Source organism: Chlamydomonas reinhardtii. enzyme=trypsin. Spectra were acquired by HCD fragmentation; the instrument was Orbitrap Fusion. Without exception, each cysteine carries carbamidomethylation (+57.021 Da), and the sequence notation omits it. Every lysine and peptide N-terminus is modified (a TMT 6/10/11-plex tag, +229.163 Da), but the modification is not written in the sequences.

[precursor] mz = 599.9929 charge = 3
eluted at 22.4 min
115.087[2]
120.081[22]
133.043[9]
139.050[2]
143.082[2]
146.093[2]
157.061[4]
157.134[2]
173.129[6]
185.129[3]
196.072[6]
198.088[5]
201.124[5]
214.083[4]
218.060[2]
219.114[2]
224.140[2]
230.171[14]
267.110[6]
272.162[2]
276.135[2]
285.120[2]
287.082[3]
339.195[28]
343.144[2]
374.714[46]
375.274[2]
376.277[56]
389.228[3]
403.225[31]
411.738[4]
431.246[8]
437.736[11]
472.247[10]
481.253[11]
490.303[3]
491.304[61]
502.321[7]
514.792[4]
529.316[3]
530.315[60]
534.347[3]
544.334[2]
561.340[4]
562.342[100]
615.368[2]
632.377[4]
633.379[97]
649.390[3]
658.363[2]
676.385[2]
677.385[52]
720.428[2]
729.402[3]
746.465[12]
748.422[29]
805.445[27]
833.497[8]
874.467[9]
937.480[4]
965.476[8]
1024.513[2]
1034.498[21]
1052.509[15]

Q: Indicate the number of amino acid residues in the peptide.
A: It has 13 residues.

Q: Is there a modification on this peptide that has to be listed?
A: None.

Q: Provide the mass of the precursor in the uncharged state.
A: With 1.00728 as the proton mass, (m/z − 1.00728) × 3 = 1796.957 Da.

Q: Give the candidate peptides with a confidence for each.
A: SNVFAGCSLAADK
Certainty: high

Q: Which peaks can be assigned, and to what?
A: int AA-CO at 115.09, imm(F) at 120.08, imm(C(cam)) at 133.04, int AA at 143.08, int LA-CO at 157.13, int SL-CO at 173.13, int LA at 185.13, int SL at 201.12, int GC at 218.06, int FA at 219.11, tag ion at 230.17, int SLA at 272.16, int FAG at 276.14, y1+ at 376.28, b2+ at 431.25, y2+ at 491.30, a3+ at 502.32, b3+ at 530.32, y3-H2O+ at 544.33, y3+ at 562.34, y4-H2O+ at 615.37, y4+ at 633.38, a4+ at 649.39, b4+ at 677.39, a5+ at 720.43, y5+ at 746.47, b5+ at 748.42, b6+ at 805.45, y6+ at 833.50, a7+ at 937.48, b7+ at 965.48, a8+ at 1024.51, b8-H2O+ at 1034.50, b8+ at 1052.51

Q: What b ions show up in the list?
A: b2, b3, b4, b5, b6, b7 and b8.

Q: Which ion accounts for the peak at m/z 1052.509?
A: The peak at m/z 1052.509 comes from b8+, that is, the first 8 residues (SNVFAGCS), charge 1+.

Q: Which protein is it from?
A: Uncharacterized protein (CHLRE_18g750047v5, A0A2K3CNK7), residues 2436 to 2448 (other genes whose proteins hold it: 1).